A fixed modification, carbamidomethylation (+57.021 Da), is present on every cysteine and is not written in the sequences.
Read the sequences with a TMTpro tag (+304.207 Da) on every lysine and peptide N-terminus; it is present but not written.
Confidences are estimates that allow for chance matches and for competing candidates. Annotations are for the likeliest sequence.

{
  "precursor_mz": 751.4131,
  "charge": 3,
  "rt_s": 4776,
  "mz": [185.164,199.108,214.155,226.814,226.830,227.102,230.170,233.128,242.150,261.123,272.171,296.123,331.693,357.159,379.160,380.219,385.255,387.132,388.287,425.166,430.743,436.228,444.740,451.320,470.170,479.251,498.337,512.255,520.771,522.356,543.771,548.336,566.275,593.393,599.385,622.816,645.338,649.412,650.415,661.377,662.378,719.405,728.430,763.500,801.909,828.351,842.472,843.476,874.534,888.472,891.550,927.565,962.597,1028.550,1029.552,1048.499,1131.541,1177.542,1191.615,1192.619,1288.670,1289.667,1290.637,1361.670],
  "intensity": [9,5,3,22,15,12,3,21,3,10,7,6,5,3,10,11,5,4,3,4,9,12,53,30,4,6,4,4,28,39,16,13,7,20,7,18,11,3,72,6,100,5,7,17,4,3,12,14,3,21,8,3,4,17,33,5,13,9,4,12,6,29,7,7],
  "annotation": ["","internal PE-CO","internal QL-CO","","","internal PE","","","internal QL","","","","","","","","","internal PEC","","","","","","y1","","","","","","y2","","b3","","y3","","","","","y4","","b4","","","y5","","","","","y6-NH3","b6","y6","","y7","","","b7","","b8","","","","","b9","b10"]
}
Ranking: {"GSVNPECT[Formyl]LAQLGAAK": "90%"}
Modifications: formylation on T8 | Molecular formula: C84[13C]14H164N22[15N]4O31S | Theoretical neutral mass: 2251.2128 Da | Share of listed intensity explained: 44% | Bond coverage: 12 of 15 | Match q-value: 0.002 | Neutral mass: 2251.217 Da | Order not fixed by the main ion series: G1-V3, P5-E6

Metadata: Digest: trypsin. Instrument of acquisition: Orbitrap Fusion Lumos.